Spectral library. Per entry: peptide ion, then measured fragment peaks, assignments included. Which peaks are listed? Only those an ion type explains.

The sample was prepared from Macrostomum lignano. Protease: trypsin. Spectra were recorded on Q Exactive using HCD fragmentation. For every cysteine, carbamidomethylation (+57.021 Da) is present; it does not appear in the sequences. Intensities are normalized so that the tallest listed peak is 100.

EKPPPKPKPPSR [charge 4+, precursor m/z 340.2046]
102.055 4.3 = a1, 175.119 19.6 = y1, 228.632 21.4 = y4(2+),
240.135 31.8 = b2-H2O, 262.151 12.3 = y2, 323.207 31.7 = int. KPP,
337.187 36.2 = b3-H2O, 359.204 62.1 = y3, 405.252 3.8 = y7(2+),
420.260 9.5 = int. KPPP, 434.241 22.4 = b4-H2O, 453.779 5.5 = y8(2+),
456.257 100.0 = y4, 502.305 14.1 = y9(2+), 548.356 15.9 = int. PPKPK,
645.405 4.4 = int. PPPKPK, 681.405 34.8 = y6
Confidence: 0.99

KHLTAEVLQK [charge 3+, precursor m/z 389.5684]
101.072 39.6 = imm Q, 102.056 42.8 = imm E, 110.072 52.4 = imm H,
129.103 100.0 = y1-H2O, 130.087 44.5 = y1-NH3, 147.113 63.2 = y1,
249.135 31.6 = b2-NH3, 257.161 35.5 = y2-H2O, 258.145 60.7 = y2-NH3,
266.161 19.9 = b2, 275.172 33.3 = y2, 379.245 17.3 = b3,
487.324 34.2 = y4, 616.367 15.5 = y5, 680.376 19.6 = b6
Confidence: 0.99